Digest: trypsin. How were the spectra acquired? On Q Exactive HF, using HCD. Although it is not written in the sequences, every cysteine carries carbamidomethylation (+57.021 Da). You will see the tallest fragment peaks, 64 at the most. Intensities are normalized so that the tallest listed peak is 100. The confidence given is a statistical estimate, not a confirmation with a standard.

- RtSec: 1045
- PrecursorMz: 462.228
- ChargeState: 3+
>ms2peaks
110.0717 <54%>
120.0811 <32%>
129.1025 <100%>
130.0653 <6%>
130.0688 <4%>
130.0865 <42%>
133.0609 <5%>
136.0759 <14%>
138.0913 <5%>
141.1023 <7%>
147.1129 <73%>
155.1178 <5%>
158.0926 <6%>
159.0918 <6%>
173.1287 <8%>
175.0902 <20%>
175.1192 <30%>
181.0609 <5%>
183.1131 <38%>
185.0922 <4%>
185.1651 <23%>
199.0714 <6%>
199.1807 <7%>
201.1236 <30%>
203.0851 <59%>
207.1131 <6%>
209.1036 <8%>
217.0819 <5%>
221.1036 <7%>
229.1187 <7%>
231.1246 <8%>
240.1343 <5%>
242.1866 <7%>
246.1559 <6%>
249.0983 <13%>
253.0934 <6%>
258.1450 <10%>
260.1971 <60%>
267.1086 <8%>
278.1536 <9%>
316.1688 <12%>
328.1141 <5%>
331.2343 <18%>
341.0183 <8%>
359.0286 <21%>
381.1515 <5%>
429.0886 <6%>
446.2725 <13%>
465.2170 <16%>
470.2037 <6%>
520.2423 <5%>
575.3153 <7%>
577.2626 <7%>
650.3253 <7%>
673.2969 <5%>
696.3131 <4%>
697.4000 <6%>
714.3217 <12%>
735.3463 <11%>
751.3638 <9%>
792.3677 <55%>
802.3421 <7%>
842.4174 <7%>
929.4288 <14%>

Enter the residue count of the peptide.
It has 12 residues.

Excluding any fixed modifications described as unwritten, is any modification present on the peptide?
No, none.

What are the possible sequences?
1. VIDQHGCESIAR (secure, 99%)

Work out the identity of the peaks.
imm H (110.0717), y1-NH3+ (158.0926), y1+ (175.1192), a2+ (185.1651), y2+ (246.1559), int DQH (381.1515), y4+ (446.2725), y8++ (465.2170), b8++ (470.2037), y9-H2O++ (520.2423), y5+ (575.3153), b6+ (650.3253), y6+ (735.3463), y7+ (792.3677), y8+ (929.4288)

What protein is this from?
RILP-like protein 1 (Rilpl1, Q9JJC6), residues 41 to 52.

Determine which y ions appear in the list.
y1, y2, y4, y5, y6, y7 and y8.

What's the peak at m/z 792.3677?
m/z: 792.3677 | Ion: y7+ | Description: the last 7 residues (GCESIAR), charge 1+